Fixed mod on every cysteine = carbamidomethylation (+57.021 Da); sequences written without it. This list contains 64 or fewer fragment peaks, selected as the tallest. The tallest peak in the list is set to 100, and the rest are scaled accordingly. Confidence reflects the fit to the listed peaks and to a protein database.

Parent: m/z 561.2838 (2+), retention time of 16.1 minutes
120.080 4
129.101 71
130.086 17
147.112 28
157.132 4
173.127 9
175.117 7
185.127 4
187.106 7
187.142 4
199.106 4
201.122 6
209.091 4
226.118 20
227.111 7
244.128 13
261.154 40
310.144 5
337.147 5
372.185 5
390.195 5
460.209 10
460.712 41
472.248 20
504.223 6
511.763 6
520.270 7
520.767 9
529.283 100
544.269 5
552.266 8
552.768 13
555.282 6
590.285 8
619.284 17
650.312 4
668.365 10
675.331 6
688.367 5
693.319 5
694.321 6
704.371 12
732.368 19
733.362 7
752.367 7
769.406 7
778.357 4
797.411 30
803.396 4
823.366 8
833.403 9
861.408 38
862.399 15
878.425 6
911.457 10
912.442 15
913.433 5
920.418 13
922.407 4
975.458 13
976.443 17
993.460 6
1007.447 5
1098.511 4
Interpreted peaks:
- 129.101: y1-H2O
- 130.086: y1-NH3
- 147.112: y1
- 227.111: b2-NH3
- 244.128: y2-NH3
- 261.154: y2
- 310.144: b5^2+
- 372.185: y3-H2O
- 390.195: y3
- 472.248: b4
- 529.283: p-CH4SO^2+
- 552.768: p-NH3^2+
- 555.282: b5-CH4SO
- 619.284: b5
- 650.312: y5
- 668.365: b6-CH4SO
- 704.371: a6
- 732.368: b6
- 797.411: b7-CH4SO
- 861.408: b7
- 878.425: y7
- 911.457: b8-CH4SO
- 975.458: b8
Putative peptide: SRLDM(+15.99)LENK
Posterior probability: 0.99
Theoretical neutral mass: 1120.5547 Da | Explained intensity: 60% | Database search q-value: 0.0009 | Species: Caenorhabditis elegans | Residues the ladder does not order: S1-R2, L3-D4

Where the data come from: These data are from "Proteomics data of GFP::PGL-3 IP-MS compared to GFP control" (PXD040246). The biological source of the sample is Caenorhabditis elegans. Sample details: material: embryos; treatment: heat stress (26 °C); extract: GFP-Trap immunoprecipitation. Protease used: trypsin. Fragment spectra were generated by HCD and measured on Orbitrap Exploris 480.